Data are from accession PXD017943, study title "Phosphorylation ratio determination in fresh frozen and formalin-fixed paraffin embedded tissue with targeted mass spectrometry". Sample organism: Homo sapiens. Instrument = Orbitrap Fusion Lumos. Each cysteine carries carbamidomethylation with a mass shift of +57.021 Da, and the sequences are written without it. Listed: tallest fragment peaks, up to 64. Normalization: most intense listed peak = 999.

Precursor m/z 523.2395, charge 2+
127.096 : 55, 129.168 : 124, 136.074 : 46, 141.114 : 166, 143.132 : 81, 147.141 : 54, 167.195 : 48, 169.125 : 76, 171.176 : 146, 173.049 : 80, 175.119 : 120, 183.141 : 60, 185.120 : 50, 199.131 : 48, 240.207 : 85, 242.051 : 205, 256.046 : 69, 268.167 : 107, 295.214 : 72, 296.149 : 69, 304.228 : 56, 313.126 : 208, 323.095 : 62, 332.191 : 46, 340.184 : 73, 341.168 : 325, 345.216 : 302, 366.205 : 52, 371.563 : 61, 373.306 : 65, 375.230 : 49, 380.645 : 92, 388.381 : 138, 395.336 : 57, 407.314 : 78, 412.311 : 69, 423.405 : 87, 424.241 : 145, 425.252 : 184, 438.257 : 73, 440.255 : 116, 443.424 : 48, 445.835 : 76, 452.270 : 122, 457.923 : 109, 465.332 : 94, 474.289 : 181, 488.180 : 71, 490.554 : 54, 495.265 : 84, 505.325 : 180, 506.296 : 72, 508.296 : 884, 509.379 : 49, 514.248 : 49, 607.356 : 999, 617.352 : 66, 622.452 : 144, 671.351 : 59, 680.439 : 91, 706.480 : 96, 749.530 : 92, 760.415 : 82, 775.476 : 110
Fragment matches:
y5	607.356
y4	508.296
y3	345.216
y1	175.119
y7-H3PO4	775.476
b2	173.049
precursor-H2O^2+	514.248
Y immonium	136.074
Rank 1: GDS(ph)VVYGLR
Est. probability: 0.99
Mods: phosphorylation on S3
Precursor mass error: +0.3 ppm
Intensity explained: 33%
Backbone bonds with an ion: 5 of 8
Protein match: Osteopontin (SPP1, P10451)
Position in protein: 160-168
Species: Homo sapiens
Neutral mass: 1044.464 Da
Stretches of unproven order: G1-D2, S3-V4, G7-L8